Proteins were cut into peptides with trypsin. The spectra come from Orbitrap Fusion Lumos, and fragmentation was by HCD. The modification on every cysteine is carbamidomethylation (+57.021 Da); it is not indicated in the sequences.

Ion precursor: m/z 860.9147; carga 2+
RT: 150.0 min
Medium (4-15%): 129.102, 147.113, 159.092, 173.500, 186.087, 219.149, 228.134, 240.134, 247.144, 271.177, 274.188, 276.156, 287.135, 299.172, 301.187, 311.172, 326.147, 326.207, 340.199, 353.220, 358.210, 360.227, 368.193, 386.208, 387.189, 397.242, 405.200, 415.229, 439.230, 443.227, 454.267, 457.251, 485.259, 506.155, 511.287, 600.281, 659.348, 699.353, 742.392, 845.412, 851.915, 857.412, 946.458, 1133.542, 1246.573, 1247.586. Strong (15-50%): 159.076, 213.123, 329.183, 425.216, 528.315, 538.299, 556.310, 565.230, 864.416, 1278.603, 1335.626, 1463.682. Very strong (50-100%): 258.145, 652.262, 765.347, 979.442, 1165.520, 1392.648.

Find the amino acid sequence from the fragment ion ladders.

Converting the precursor at m/z 860.9147 (2+) to neutral mass gives 1719.815 Da.

y-ion series, C-terminus onward, starting at 19.018 (water plus a proton):
y1 147.113: +128.095 = K
y2 276.156: +129.043 = E
y3 405.200: +129.044 = E
y4 565.230: +160.030 = C(+57.02)
y5 652.262: +87.032 = S
y6 765.347: +113.085 = L/I
y7 864.416: +99.069 = V
y8 979.442: +115.026 = D
y9 1165.520: +186.078 = W
y10 1278.603: +113.083 = L/I
y11 1335.626: +57.023 = G
y12 1392.648: +57.022 = G
y13 1463.682: +71.034 = A
Gap between the last y ion and the whole peptide (MH+): 257.14 = maybe E + K, or R + T; order not shown

b ladder (N-terminus first), start = proton (1.007):
b2 159.076: +158.069 = maybe A + S, or G + T; order not shown
b3 258.145: +99.069 = V
b4 329.183: +71.038 = A
b5 386.208: +57.025 = G
b6 443.227: +57.019 = G
b7 556.310: +113.083 = L/I
b8 742.392: +186.082 = W
b9 857.412: +115.020 = D

That gives [158.069 Da]VAGGLWDVLSCEEK; these steps do not settle the rest. L stands for leucine or isoleucine, which have the same mass.

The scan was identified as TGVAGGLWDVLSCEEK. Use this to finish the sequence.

Gap 158.069 -> TG (158.069)
Peptide mass: 1719.814 Da (calculated).

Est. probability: 0.99
Fragment assignments: 129.102 y(1)-H2O+ | 147.113 y(1)+ | 159.076 b(2)+ | 159.092 immonium W | 186.087 int. AGG | 228.134 int. GVA | 240.134 b(3)-H2O+ | 258.145 b(3)+ | 276.156 y(2)+ | 299.172 int. AGGL | 301.187 a(4)+ | 311.172 b(4)-H2O+ | 329.183 b(4)+ | 358.210 a(5)+ | 368.193 b(5)-H2O+ | 386.208 b(5)+ | 387.189 y(3)-H2O+ | 405.200 y(3)+ | 415.229 a(6)+ | 425.216 b(6)-H2O+ | 443.227 b(6)+ | 506.155 int. SCEE | 528.315 a(7)+ | 538.299 b(7)-H2O+ | 556.310 b(7)+ | 565.230 y(4)+ | 652.262 y(5)+ | 742.392 b(8)+ | 765.347 y(6)+ | 851.915 precursor-H2O++ | 857.412 b(9)+ | 864.416 y(7)+ | 979.442 y(8)+ | 1165.520 y(9)+ | 1278.603 y(10)+ | 1335.626 y(11)+ | 1392.648 y(12)+ | 1463.682 y(13)+